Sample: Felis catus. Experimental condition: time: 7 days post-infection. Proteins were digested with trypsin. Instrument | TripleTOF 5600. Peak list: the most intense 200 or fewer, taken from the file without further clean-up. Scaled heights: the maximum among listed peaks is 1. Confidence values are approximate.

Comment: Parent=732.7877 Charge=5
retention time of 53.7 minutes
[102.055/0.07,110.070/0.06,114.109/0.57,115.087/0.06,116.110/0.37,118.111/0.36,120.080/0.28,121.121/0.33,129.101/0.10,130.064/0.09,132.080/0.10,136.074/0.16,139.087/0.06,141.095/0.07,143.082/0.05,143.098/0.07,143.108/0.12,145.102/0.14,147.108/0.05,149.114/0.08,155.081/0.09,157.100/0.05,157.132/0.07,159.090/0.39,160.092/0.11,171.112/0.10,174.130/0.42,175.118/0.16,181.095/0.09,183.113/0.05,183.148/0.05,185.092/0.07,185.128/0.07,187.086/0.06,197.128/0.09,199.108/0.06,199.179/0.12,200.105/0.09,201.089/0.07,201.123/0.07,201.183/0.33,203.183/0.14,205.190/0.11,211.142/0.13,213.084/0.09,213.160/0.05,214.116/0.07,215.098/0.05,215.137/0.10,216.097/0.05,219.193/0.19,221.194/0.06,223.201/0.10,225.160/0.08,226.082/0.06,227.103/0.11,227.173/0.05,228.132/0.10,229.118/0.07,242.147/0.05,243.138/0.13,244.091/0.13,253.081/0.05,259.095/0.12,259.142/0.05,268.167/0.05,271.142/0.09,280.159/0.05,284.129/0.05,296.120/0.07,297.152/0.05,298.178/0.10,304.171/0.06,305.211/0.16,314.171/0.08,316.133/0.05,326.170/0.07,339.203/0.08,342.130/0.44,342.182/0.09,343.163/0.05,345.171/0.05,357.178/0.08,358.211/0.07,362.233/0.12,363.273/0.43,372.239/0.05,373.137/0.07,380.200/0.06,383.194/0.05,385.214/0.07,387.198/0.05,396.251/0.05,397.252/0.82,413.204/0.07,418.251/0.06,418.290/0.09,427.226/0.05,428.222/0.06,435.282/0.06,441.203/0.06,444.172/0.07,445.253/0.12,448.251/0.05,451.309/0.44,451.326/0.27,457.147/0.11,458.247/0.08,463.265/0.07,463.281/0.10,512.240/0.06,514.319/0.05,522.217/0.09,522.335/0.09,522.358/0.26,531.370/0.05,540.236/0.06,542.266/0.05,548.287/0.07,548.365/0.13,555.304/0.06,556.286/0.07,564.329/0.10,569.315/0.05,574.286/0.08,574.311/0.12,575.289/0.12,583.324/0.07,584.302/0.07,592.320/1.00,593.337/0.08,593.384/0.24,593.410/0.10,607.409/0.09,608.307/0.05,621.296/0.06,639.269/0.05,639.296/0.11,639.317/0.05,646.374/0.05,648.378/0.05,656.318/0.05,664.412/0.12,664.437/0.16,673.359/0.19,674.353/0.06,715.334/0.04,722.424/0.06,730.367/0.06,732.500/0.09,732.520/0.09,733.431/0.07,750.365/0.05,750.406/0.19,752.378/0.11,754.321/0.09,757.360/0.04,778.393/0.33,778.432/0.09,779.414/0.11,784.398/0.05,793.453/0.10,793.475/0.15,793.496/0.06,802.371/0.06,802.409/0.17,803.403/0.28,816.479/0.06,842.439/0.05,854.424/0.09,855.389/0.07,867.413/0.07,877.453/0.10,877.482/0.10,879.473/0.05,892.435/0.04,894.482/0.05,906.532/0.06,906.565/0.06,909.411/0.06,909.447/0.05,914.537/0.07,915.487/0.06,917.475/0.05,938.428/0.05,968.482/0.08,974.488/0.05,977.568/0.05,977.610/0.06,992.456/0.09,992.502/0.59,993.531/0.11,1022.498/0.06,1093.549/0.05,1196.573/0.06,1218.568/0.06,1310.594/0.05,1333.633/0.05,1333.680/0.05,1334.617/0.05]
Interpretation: [iTRAQ8plex]-GTEWVDPEDPTVIAENELLGAAAAIEAAAK[iTRAQ8plex] (strong)
Modified residues: an iTRAQ 8-plex tag on the N-terminus and an iTRAQ 8-plex tag on K30
Molecular formula: C148[13C]14H259N39[15N]2O54
Precursor error: -4.6 ppm
Protein: Talin 1 (TLN1, A0ABI7X3Y4)
Residues: 2309-2338
Taxon: Felis catus
Measured neutral mass: 3658.902 Da
Order not fixed by the main ion series: P7-D9, P10-A23
Labelled peaks: 592.320 b3, 992.502 b6, 114.109 tag reporter, 342.130 internal DPE, 159.090 imm(W), 116.110 tag reporter, 118.111 tag reporter, 778.393 b4, 121.121 tag reporter, 451.326 y1, 522.358 y2, 593.384 y3, 664.437 y4, 793.475 y5, 574.311 b3-H2O, 362.233 b1, 639.296 internal PEDPTV, 160.092 imm(W) M+1, 298.178 internal PTV, 564.329 a3, 793.453 y14-NH3²⁺, 877.482 b5, 463.281 b2, 200.105 internal GAA, 271.142 internal GAAA, 314.171 internal IAE, 357.178 internal NEL, 444.172 internal AENE, 102.055 imm(E), 373.137 internal ENE, 413.204 internal DPTV, 441.203 internal VDPE, 906.565 y6, 977.610 y7, 435.282 a2, 343.163 internal EAAA, 974.488 b6-H2O, 1333.633 b9